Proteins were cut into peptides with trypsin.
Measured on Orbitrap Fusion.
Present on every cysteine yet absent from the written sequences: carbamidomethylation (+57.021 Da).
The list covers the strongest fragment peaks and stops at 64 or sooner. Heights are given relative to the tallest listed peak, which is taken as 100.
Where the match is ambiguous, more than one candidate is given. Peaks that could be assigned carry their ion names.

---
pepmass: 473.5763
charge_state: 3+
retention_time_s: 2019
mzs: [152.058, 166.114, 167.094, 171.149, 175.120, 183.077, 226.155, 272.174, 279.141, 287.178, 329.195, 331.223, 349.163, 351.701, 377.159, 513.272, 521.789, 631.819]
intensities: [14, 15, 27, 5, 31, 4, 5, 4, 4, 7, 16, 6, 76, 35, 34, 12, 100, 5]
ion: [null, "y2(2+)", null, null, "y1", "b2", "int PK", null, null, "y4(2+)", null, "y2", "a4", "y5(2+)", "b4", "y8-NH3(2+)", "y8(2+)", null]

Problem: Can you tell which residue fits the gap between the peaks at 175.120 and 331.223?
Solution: They sit 156.103 apart, and that matches arginine (R) (residue mass 156.101).

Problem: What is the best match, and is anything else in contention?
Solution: (-17.03)-QAGHPKDEIERR 99%

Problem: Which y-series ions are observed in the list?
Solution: y1, y2, y4, y5 and y8.